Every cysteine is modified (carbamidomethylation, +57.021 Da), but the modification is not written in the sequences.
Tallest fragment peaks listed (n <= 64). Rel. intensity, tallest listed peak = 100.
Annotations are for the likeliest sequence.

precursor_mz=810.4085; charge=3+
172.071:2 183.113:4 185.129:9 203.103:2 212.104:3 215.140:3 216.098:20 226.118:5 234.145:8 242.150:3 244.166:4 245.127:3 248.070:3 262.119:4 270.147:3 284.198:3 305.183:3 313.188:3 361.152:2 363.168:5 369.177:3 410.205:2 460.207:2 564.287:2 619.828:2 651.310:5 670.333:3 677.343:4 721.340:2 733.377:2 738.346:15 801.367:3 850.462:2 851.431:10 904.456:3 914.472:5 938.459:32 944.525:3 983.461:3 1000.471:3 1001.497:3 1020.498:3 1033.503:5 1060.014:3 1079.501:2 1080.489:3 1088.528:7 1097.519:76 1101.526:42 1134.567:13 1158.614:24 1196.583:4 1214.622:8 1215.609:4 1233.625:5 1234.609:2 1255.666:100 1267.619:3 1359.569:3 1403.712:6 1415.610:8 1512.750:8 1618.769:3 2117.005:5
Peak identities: 1000.471 -> y9 | 1097.519 -> y10 +P | 1196.583 -> y11 +V | 1267.619 -> y12 +A | 1618.769 -> y15 +STY | 2117.005 -> y20 | 185.129 -> b2 +AL | 313.188 -> b3 +Q | 1233.625 -> b12 | 983.461 -> y9-NH3 | 1079.501 -> y10-H2O | 1080.489 -> y10-NH3 | 801.367 -> y15-NH3²⁺ | 1001.497 -> y19-H2O²⁺ | 1215.609 -> b12-H2O
Match: ALQPNSTVSTYAVPSENELGSHK
Match probability: 90%
Modified residues: none | Elemental formula: C104H165N29O38 | Precursor mass error: +6.8 ppm | Backbone bonds with an ion: 7 of 22 | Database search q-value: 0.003 | From protein: Plakophilin-3a isoform X1 (pkp3a, A0AC58IUL9) | Protein positions: 14-36 | Peptide ends: one end was not made by the enzyme

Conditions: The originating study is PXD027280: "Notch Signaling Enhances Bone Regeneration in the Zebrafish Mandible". The sample analysed here came from Danio rerio. Digestion was done with trypsin. Analysis was carried out on Q Exactive HF. Fragments with a clear isotope pattern were recalculated as singly charged ions.